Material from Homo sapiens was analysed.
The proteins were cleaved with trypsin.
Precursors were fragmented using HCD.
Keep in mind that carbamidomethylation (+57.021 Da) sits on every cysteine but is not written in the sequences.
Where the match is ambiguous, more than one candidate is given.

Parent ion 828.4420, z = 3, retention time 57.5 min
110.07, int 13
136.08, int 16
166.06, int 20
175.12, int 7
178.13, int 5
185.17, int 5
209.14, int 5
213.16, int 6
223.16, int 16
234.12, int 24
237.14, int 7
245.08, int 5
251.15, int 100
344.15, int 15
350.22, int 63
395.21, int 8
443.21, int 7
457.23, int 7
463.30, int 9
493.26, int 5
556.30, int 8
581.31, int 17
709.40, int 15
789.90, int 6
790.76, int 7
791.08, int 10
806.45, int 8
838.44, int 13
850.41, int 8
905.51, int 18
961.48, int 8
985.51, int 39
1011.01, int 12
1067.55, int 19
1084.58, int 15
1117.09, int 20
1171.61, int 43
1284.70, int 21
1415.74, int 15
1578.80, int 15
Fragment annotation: y1 +R 175.12, y3 +GY 395.21, y5 +SV 581.31, y6 +K 709.40, y7 +E 838.44, y8 +F 985.51, y8++ 493.26, y9 +V 1084.58, y10 +S 1171.61, y11 +L 1284.70, y12 +M 1415.74, y13 +Y 1578.80, y13++ 789.90, y16++ +DEV 961.48, y17++ +V 1011.01, y18++ +I 1067.55, y19++ +V 1117.09, b2 +LH 251.15, b3 +V 350.22, b4 +I 463.30, b7 +VDE 806.45, b8 +V 905.51, a2 223.16, internal-VI-CO 185.17, internal-HV-CO 209.14, internal-VI 213.16, internal-HV 237.14, internal-DE 245.08, internal-VDE 344.15, internal-VDEV 443.21, internal-IVDE 457.23, immonium H 110.07, immonium Y 136.08
Peptide call: LHVIVDEVYMLSVFEKSVGYR
Probability correct: 0.99
PTMs: none
Calculated monoisotopic mass: 2482.2930 Da
Intensity explained: 88%
Protein: 1-aminocyclopropane-1-carboxylate synthase-like protein 1 (ACCS, Q96QU6)
Protein positions: 281-301
Organism: Homo sapiens
Measured neutral mass: 2482.304 Da